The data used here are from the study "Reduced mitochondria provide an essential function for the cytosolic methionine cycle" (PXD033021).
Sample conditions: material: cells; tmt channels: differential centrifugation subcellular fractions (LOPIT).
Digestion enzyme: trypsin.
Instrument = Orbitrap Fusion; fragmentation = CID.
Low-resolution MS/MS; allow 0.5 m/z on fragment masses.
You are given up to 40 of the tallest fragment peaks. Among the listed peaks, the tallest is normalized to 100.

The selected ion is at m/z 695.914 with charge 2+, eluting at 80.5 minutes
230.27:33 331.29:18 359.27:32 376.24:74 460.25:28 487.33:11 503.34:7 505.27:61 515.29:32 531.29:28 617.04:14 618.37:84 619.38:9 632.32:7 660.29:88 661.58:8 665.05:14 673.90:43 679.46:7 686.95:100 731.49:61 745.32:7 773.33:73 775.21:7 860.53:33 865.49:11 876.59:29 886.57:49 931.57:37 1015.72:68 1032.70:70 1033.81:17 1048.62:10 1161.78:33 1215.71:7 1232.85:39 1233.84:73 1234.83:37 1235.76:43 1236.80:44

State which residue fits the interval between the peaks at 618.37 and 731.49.
The interval measures 113.12 and matches leucine or isoleucine (L/I), residue mass 113.08.

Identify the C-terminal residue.
The residue is lysine (K).

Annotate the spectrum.
686.95 is precursor-H2O++; 660.29 is b4+; 618.37 is y3+; 376.24 is y1+; 773.33 is b5+; 1032.70 is y7+; 731.49 is y4+; 505.27 is y2+; 886.57 is b6+; 931.57 is y6+; 860.53 is y5+; 359.27 is b1+; 460.25 is b2+; 531.29 is b3+; 331.29 is a1+; 1033.81 is y7+ isotope; 487.33 is y2-H2O+; 619.38 is y3+ isotope; 503.34 is a3+; 632.32 is a4+; 745.32 is a5+

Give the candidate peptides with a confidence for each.
[+229.1629]-ETAEIIEK[+229.1629] (prob. 0.99)

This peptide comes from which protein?
WD repeat protein (PAPYR_5491, A0ABQ8UHM2), residues 838 to 845.